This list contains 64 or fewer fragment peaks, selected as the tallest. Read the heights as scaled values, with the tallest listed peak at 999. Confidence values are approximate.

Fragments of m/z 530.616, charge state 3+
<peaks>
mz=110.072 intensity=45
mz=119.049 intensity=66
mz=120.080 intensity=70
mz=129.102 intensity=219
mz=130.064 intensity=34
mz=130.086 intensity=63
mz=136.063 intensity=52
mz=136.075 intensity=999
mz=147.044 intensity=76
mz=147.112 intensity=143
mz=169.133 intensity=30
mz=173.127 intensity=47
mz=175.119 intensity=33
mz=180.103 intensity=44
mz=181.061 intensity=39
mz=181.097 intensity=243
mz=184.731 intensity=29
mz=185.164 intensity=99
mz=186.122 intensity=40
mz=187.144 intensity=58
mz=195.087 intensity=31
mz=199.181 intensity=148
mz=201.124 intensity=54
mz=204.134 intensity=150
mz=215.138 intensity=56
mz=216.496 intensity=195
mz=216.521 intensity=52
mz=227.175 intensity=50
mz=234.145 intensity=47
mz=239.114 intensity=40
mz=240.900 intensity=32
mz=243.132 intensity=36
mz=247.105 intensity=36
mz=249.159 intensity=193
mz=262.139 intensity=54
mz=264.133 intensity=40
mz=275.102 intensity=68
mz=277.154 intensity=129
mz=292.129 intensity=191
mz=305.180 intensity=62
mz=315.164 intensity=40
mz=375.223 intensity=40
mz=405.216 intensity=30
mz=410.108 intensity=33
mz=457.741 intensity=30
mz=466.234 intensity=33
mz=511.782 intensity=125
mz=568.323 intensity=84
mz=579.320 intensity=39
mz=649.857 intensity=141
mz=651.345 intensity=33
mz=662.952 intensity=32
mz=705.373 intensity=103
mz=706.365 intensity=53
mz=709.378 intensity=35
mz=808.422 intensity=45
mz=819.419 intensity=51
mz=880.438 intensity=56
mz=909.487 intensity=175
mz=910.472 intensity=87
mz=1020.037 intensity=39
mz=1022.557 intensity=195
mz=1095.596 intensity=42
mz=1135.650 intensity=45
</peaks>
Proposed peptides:
#1 YQYLLTGRVYEGK | very high, 99%
Modified residues: none
Intensity explained: 62%
Backbone bonds with an ion: 7 of 12
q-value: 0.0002
Organism: Mus musculus
Assigned peaks: 136.075 immonium Y; 129.102 y1-H2O; 1022.557 y9; 249.159 YL-CO internal; 292.129 b2; 909.487 y8; 204.134 y2; 199.181 LL-CO internal; 147.112 y1; 649.857 y11++; 277.154 YL internal; 511.782 y9++; 705.373 y12-NH3++; 568.323 y10++; 275.102 b2-NH3; 130.086 y1-NH3; 187.144 LT-CO internal; 215.138 LT internal; 227.175 LL internal; 1135.650 y10; 808.422 y7; 315.164 y3-H2O; 186.122 y2-H2O; 264.133 a2

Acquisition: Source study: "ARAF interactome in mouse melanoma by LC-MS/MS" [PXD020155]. Source organism: Mus musculus. Digest: trypsin. The fragmentation method was HCD, and the measurements were made on Q Exactive HF-X.